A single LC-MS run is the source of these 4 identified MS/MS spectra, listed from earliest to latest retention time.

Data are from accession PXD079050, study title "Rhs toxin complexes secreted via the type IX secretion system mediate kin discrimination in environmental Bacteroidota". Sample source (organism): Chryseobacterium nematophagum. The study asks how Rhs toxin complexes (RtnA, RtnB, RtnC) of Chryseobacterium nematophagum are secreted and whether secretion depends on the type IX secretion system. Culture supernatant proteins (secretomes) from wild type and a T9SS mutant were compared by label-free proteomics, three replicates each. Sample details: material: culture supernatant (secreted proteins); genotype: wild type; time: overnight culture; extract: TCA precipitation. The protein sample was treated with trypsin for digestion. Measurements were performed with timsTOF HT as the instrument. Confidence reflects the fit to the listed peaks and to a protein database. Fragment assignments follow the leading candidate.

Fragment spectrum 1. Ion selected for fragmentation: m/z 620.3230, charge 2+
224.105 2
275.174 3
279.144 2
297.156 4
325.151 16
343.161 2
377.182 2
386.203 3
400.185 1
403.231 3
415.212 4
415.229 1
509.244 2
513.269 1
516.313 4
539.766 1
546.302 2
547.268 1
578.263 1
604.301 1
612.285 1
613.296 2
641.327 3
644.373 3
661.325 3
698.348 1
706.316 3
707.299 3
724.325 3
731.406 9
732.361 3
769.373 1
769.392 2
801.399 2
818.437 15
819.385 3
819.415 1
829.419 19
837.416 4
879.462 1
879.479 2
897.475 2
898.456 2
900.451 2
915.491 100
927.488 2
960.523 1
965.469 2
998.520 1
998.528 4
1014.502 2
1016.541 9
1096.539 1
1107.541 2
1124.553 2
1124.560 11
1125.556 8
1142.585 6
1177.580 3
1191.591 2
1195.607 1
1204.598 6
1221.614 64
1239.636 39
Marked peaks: y(2) +QK at 275.174; y(3) +Q at 403.231; y(4) +I at 516.313; b(6) at 724.325; b(7) +I at 837.416; b(8) +Q at 965.469; y(3)-NH3 at 386.203; b(5)-NH3 at 578.263; b(6)-H2O at 706.316; b(6)-NH3 at 707.299; prec at 1239.636
Sequences that fit:
1. [Gln->pyro-Glu]-QQQNIEIQQK: 0.90
Chemical formula: C52H86N16O19

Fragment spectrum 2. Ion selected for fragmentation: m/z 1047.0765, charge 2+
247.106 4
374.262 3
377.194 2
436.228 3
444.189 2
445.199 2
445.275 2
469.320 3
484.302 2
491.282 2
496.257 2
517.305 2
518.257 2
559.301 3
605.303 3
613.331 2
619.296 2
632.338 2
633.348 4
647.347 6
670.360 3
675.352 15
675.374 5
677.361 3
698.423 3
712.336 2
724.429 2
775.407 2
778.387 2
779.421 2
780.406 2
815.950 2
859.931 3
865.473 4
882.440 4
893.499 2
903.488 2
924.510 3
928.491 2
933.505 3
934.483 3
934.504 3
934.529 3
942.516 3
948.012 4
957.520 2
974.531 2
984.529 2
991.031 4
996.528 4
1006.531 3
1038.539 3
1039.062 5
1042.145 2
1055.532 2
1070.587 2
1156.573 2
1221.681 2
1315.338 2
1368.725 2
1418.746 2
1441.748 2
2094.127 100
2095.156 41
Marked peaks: y(4) at 517.305; y(5) +D at 632.338; y(8) +NIF at 1006.531; y(15)(2+) at 933.505; b(5) at 613.331; b(8) +LFT at 974.531; y(15)-H2O(2+) at 924.510; b(9)-NH3 at 1070.587; b(13)-NH3(2+) at 780.406
Sequences that fit:
1. INKQELFTINIFDQNKK: 0.90
Chemical formula: C95H153N25O28
Taxon: Chryseobacterium nematophagum

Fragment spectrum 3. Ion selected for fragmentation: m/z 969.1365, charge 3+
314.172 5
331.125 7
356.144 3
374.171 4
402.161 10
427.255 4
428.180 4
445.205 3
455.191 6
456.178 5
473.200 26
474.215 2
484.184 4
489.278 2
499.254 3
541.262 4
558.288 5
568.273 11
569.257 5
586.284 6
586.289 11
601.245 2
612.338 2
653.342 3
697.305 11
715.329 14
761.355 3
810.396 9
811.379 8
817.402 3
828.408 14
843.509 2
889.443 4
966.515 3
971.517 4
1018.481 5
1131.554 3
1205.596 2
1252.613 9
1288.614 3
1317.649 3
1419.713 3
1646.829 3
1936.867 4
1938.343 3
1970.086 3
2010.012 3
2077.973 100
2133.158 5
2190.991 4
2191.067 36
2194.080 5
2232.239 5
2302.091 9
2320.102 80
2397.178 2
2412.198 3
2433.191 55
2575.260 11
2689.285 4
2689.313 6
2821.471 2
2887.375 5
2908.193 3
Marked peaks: y(4) at 489.278; y(8) at 889.443; y(9) +E at 1018.481; y(10) +I at 1131.554; y(11) +W at 1317.649; y(17) at 2077.973; y(18) +I at 2191.067; y(19) +E at 2320.102; y(20) +I at 2433.191; y(21)(2+) +A at 1252.613; y(22) +A at 2575.260; y(23) +N at 2689.285; b(3) +SEN at 331.125; b(4) +A at 402.161; b(5) +A at 473.200; b(6) +I at 586.284; b(7) +E at 715.329; b(8) +I at 828.408; y(19)-H2O at 2302.091; b(5)-H2O at 455.191; b(5)-NH3 at 456.178; b(6)-H2O at 568.273; b(6)-NH3 at 569.257; b(8)-H2O at 810.396; b(8)-NH3 at 811.379; a(5) at 445.205; a(6) at 558.288; internal-AIE at 314.172; internal-PEE at 356.144; internal-AIEI at 427.255
Sequences that fit:
1. SENAAIEIPEEELYWIEAAEEADRK: 0.99
Chemical formula: C127H193N31O47

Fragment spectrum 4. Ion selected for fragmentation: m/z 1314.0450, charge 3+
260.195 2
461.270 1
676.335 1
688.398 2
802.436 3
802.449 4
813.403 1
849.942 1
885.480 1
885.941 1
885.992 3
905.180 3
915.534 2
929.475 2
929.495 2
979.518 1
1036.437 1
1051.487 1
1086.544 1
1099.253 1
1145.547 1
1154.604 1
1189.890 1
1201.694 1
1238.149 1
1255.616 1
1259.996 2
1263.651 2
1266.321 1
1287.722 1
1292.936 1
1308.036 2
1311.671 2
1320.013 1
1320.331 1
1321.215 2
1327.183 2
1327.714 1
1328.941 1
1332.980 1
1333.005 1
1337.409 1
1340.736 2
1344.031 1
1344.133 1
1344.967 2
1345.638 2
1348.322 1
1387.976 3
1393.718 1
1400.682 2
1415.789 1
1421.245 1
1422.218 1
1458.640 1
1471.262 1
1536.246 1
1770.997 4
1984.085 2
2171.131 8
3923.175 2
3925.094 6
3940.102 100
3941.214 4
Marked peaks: y(2) +LK at 260.195; y(4) +NS at 461.270; y(6) +NI at 688.398; y(7) +N at 802.436; y(8) +L at 915.534; y(12) at 1287.722; y(13) +Q at 1415.789; y(17)(2+) at 885.480; y(19) +DV at 1984.085; b(17)(2+) at 929.475; b(20) +VDV at 2171.131; b(25)(2+) at 1327.183; prec-H2O(3+) at 1308.036
Sequences that fit:
1. FATIEPASNVEKTEINIVDVPSAVQSVVSLNNINSLK: 0.90
Chemical formula: C173H287N45O59